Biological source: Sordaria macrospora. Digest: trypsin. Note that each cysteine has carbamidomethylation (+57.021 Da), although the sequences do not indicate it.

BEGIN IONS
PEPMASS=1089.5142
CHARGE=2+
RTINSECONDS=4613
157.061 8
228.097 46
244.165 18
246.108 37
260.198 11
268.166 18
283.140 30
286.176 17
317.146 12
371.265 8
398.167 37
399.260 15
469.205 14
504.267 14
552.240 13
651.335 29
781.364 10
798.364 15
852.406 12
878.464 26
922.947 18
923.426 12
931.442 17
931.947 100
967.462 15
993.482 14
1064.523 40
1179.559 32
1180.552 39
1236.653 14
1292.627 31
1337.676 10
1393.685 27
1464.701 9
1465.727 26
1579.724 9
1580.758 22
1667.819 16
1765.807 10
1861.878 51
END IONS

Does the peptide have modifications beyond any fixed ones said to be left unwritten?
No, none.

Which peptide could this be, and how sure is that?
SSAAPGQDATLDADNIFDELK
Confidence: confident

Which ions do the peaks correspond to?
  260.198 y2
  504.267 y4
  651.335 y5
  878.464 y7
  993.482 y8
  1064.523 y9
  1179.559 y10
  1292.627 y11
  1393.685 y12
  1464.701 y13
  1579.724 y14
  1861.878 y17
  931.442 y17++
  246.108 b3
  317.146 b4
  781.364 y14-H2O++
  157.061 b2-H2O
  228.097 b3-H2O
  283.140 PGQ internal
  398.167 PGQD internal
  469.205 PGQDA internal
  1180.552 y10 isotope
Probable second peptide in the scan: LTALINDTTGTLIASAYTDPK/2 at m/z 1090.08, with y2 244.165, b3 286.176, b4 399.260, y8 852.406, y12 1236.653, y16 1667.819